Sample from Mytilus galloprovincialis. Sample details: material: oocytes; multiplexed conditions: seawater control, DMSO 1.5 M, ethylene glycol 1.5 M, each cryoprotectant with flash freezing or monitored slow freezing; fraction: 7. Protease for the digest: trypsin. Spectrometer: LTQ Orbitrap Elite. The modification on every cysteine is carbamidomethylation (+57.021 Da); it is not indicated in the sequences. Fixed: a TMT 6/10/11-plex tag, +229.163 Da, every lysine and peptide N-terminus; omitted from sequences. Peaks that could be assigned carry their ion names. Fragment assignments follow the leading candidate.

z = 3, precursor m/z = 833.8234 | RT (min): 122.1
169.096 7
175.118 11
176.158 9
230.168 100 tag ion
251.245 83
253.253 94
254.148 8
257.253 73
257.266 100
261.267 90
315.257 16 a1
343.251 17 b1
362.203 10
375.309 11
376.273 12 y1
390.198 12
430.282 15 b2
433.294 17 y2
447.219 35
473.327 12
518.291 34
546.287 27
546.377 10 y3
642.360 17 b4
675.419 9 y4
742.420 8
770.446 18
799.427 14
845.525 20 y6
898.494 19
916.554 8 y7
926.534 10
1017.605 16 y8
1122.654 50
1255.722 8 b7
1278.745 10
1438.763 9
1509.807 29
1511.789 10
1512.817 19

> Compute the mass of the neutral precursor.
The value is 2498.448 Da, the product of (m/z − 1.00728) and 3.

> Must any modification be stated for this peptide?
No reportable modification.

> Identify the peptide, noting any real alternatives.
LSPDQKQQVTAGLELGK
Conf.: firm, 99%

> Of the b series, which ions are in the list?
b1, b2, b4 and b7.

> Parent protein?
Uncharacterized protein (MGAL_10B060635, A0A8B6GB76), residues 29 to 45.

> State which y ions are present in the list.
y1, y2, y3, y4, y6, y7 and y8.